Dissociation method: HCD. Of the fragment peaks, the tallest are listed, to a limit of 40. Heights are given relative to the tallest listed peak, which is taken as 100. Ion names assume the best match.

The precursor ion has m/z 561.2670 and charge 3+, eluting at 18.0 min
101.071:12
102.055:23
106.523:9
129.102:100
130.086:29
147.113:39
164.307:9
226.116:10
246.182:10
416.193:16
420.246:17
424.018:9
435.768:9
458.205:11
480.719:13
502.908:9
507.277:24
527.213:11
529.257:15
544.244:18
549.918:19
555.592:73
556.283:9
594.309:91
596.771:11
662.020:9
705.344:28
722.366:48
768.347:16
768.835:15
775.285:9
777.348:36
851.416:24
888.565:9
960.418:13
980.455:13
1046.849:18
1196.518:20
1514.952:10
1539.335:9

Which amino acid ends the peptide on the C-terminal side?
It is lysine (K).

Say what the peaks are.
147.113: y1 +K
246.182: y2 +V
420.246: y4 +SS
507.277: y5 +S
594.309: y6 +S
722.366: y7 +Q
851.416: y8 +E
980.455: y9 +E
1196.518: y11 +SE
777.348: y14²⁺ +NDK
416.193: b7²⁺
960.418: b8 +E
480.719: b8²⁺
768.347: b14²⁺
129.102: y1-H2O
130.086: y1-NH3
705.344: y7-NH3
768.835: y14-NH3²⁺
226.116: b2-NH3
556.283: b5-NH3
555.592: precursor-NH3³⁺
101.071: imm(Q)
102.055: imm(E)

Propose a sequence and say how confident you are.
KNDKSEEEQSSSSVK [0.99]

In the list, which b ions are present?
b7, b8 and b14.

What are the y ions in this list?
y1, y2, y4, y5, y6, y7, y8, y9, y11 and y14.

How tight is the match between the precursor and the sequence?
The calculated m/z comes out at 561.2674, for an error of -0.6 ppm.

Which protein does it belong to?
Heterogeneous nuclear ribonucleoproteins C1/C2 (HNRNPC, P07910), residues 229 to 243.